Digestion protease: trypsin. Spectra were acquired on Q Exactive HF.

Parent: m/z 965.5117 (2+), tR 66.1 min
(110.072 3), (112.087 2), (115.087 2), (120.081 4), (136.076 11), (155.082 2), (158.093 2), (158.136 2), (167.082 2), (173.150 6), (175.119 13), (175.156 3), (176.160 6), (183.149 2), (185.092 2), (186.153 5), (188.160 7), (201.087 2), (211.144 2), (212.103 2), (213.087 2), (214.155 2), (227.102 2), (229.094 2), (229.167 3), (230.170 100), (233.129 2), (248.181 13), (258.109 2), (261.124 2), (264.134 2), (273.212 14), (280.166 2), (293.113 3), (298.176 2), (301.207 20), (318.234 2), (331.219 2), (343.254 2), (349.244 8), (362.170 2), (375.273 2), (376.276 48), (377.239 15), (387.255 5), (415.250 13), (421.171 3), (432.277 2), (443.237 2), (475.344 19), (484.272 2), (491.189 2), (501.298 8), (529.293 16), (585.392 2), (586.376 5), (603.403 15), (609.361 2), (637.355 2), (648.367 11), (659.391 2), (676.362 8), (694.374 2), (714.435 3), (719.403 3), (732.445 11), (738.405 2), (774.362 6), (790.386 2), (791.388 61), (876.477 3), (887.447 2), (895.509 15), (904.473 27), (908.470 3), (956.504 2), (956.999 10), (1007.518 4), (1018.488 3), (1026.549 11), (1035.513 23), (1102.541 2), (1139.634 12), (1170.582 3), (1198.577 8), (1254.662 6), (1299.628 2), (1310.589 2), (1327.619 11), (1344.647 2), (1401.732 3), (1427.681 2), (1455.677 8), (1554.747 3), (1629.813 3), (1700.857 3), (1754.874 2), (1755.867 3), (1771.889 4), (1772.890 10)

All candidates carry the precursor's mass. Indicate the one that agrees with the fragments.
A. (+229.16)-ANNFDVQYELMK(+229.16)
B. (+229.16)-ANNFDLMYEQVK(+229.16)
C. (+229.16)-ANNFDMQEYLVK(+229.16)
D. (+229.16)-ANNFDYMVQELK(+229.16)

Choice B, (+229.16)-ANNFDLMYEQVK(+229.16). Tally of matched b and y ions: 11 for A, 21 for B, 13 for C and 11 for D.

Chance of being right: 0.99
Peak identities: imm. F (120.081), imm. Y (136.076), int NN (229.094), tag ion (230.170), int EQ (258.109), a1 (273.212), int YE (293.113), b1 (301.207), y1 (376.276), a2 (387.255), b2 (415.250), int YEQ (421.171), y2 (475.344), int NNFD (491.189), a3 (501.298), b3 (529.293), y3-H2O (585.392), y3-NH3 (586.376), y3 (603.403), a4 (648.367), b4 (676.362), y4-H2O (714.435), y4 (732.445), b5-NH3 (774.362), b5 (791.388), a6 (876.477), b6-NH3 (887.447), y5 (895.509), b6 (904.473), precursor-H2O 2+ (956.504), precursor-NH3 2+ (956.999), a7 (1007.518), b7-NH3 (1018.488), y6 (1026.549), b7 (1035.513), y7 (1139.634), a8 (1170.582), b8 (1198.577), y8 (1254.662), a9 (1299.628), b9-NH3 (1310.589), b9 (1327.619), y9 (1401.732), a10 (1427.681), b10 (1455.677), b11 (1554.747), y11 (1629.813)